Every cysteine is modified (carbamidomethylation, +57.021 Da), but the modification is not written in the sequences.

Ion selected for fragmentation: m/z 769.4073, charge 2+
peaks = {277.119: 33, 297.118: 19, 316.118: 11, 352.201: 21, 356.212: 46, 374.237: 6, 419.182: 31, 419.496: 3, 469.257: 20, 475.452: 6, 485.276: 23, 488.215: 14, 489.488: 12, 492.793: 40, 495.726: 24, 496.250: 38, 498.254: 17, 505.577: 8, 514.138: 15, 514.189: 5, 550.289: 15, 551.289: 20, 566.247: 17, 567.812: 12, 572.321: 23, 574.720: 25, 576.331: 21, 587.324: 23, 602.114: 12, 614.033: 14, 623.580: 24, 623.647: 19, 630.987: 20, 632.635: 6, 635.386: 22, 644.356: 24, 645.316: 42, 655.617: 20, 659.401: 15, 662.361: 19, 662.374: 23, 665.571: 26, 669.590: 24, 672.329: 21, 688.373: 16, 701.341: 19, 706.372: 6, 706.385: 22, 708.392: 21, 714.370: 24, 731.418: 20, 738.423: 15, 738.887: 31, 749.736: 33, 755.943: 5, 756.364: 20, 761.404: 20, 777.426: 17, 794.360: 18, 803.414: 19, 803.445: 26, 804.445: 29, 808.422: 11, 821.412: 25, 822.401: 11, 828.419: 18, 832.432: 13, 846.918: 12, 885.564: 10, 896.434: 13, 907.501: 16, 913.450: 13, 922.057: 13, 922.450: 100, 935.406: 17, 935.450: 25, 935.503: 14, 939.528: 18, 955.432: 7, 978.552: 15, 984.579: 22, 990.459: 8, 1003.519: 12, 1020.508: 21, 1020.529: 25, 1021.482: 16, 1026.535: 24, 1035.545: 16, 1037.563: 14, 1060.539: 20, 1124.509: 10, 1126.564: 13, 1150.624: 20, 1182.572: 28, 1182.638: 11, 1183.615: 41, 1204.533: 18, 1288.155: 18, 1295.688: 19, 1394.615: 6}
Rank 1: ELIFLTDPIFSSR (near certain, 99%)
Calculated mass: 1536.8188 Da | Precursor error: -12.2 ppm | Explained intensity: 19% | Precursor neutral mass: 1536.800 Da | Termini: one end was not made by the enzyme | Order not fixed by the main ion series: E1-L2, P8-I9, F10-R13
Fragment assignments: {"y4": 496.250, "y6": 706.385, "y7": 821.412, "y8": 922.450, "y9": 1035.545, "y10": 1182.638, "y11": 1295.688, "b3": 356.212, "b7": 832.432, "y6-H2O": 688.373, "y7-H2O": 803.414, "b4-H2O": 485.276, "a7": 804.445}

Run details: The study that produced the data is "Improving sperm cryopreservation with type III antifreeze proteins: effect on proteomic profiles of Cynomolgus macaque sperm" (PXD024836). Recorded for this sample: organism: Macaca fascicularis; material: sperm. Enzyme used for proteolysis: trypsin. Mass spectrometer: timsTOF Pro.